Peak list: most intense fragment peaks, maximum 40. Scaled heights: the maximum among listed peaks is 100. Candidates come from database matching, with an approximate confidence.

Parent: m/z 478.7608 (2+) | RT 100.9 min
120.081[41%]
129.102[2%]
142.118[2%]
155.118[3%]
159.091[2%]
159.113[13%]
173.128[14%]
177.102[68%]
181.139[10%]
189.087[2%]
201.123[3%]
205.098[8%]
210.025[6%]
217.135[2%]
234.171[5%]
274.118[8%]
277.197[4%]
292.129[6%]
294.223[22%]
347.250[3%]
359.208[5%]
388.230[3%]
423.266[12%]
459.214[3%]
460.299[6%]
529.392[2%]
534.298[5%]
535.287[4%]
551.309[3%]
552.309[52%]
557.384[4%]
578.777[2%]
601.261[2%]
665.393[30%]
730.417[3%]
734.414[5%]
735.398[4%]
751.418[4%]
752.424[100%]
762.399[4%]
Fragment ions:
| m/z | ion |
|---|---|
| 181.139 | y1 |
| 294.223 | y2 |
| 423.266 | y3 |
| 552.309 | y4 |
| 665.393 | y5 |
| 752.424 | y6 |
| 205.098 | b2 |
| 292.129 | b3 |
| 277.197 | y2-NH3 |
| 534.298 | y4-H2O |
| 535.287 | y4-NH3 |
| 734.414 | y6-H2O |
| 735.398 | y6-NH3 |
| 274.118 | b3-H2O |
| 177.102 | a2 |
| 173.128 | internal SL-CO |
| 201.123 | internal SL |
| 120.081 | immonium F |
Match: GFSLEELR[Label:13C(6)] - 99%
Modifications: a heavy SILAC label on R8
Error: +0.0 ppm
Share of listed intensity explained: 83%
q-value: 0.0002
Taxon: Homo sapiens
Residues the ladder does not order: G1-F2

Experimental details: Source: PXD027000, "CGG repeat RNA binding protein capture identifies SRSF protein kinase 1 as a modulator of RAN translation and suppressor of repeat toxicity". Species of origin: Homo sapiens. The study captures proteins bound to CGG repeat RNA inside cells to find regulators of repeat-associated non-AUG (RAN) translation in FXTAS. HEK293T cells were SILAC-labelled, with light cells expressing a PP7-tagged AUG-nLuc control RNA, medium cells a CGG100 repeat RNA and heavy cells a GGGGCC70 repeat RNA. Tagged RNAs were pulled down via FLAG-tagged PP7 coat protein under basal conditions or after thapsigargin-induced stress, in two independent experiments. The sample: strain: HEK293T; material: cells; extract: FLAG pull-down of PP7-tagged RNA. The sample was digested using trypsin. Setup: Orbitrap Fusion, HCD.